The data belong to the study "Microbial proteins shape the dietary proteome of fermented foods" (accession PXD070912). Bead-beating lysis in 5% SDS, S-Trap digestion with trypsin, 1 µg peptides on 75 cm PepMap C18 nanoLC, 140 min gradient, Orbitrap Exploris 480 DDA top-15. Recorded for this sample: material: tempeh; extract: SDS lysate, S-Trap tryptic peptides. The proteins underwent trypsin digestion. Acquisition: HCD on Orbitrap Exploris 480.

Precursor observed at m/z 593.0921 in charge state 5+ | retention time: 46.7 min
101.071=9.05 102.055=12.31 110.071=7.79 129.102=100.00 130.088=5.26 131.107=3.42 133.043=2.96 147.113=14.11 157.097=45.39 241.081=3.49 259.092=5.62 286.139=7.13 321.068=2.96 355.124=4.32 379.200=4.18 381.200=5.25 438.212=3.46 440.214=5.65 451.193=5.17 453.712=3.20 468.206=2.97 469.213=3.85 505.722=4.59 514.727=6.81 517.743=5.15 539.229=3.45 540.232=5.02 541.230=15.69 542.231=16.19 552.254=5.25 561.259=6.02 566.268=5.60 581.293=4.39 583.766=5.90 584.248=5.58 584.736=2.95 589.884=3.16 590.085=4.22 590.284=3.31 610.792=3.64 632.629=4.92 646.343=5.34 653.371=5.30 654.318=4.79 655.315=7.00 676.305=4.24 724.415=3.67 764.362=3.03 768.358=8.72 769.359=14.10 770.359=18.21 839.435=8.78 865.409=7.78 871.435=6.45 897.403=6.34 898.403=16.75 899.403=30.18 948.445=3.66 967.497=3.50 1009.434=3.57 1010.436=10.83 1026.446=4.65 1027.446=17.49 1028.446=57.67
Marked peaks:
ion	m/z
y1-H2O	129.102
b21³⁺	770.359
y1	147.113
b14-H2O²⁺	769.359
imm Q	101.071
y8	839.435
imm H	110.071
int. PGWQSV	655.315
y16²⁺	871.435
b10²⁺	561.259
int. DPQV	440.214
b5	566.268
y12²⁺	646.343
y6	653.371
y1-NH3	130.088
b10-H2O²⁺	552.254
int. PTHD	451.193
b9²⁺	517.743
b17³⁺	632.629
y16³⁺	581.293
int. PTHDPQ	676.305
y7	724.415
b17²⁺	948.445
b11²⁺	610.792
y9	967.497
b4	438.212
b8²⁺	453.712
Call: KDGHQPGWQSVPTHDPQVQDAANHAIK (prob. 99%)
Modifications: none
Theoretical neutral mass: 2960.4278 Da
Mass error: -1.2 ppm
Share of listed intensity explained: 43%
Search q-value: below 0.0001